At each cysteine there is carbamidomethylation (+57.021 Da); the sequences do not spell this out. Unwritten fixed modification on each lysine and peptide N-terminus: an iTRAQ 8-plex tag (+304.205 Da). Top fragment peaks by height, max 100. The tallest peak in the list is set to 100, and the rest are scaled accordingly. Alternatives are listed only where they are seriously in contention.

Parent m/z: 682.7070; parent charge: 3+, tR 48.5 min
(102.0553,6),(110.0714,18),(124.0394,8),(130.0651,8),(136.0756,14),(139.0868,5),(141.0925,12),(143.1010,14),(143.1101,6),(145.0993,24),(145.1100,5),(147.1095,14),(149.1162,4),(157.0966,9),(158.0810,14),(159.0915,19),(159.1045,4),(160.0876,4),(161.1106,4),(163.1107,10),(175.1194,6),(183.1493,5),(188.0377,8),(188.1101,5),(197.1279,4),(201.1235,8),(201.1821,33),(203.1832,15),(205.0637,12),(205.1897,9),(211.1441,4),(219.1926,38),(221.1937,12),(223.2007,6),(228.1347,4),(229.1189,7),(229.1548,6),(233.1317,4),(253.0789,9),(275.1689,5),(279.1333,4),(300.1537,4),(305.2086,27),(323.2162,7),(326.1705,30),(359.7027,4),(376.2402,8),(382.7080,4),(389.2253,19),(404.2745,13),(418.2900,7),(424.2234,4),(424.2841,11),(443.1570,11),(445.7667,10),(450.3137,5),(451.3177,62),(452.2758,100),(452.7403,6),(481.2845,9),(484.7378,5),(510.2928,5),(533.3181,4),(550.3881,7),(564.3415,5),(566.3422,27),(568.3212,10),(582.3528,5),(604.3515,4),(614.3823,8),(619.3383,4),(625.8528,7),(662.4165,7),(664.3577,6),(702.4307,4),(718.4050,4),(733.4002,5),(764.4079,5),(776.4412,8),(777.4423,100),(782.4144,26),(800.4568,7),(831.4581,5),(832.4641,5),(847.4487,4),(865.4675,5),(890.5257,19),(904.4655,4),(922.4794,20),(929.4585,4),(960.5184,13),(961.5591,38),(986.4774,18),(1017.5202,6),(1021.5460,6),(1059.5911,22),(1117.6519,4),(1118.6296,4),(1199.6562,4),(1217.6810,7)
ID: FPIDIAVGM[Oxidation]TDDK
Estimated probability: 99%
Bonds covered: 10 of 12
Protein: Succinate--CoA ligase [ADP-forming] subunit beta, mitochondrial (C7M84_000500, A0A3R7SY44)
Organism: Penaeus vannamei
Measured neutral mass: 2045.099 Da
Order not fixed by the main ion series: P2-I3, T10-D11
Ion assignments: 451.3177 y1 +K; 566.3422 y2 +D; 782.4144 y4 +TD; 929.4585 y5 +M[Oxidation]; 986.4774 y6 +G; 452.2758 b1 +F; 662.4165 b3 +PI; 777.4423 b4 +D; 890.5257 b5 +I; 961.5591 b6 +A; 1117.6519 b8 +VG; 764.4079 y4-H2O; 382.7080 y4-H2O++; 922.4794 y6-CH4SO; 484.7378 y6-H2O++; 1021.5460 y7-CH4SO; 424.2841 a1; 228.1347 internal-AVG; 300.1537 internal-DIA; 326.1705 internal-PID; 510.2928 internal-PIDIA

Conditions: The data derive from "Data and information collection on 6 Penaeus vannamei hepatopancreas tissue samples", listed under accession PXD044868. Origin (species): Penaeus vannamei. Sample details: material: hepatopancreas; treatment: white spot syndrome virus infection; time: 12 h post infection. Peptides were produced with trypsin as the protease. The peptides were measured on Q Exactive HF.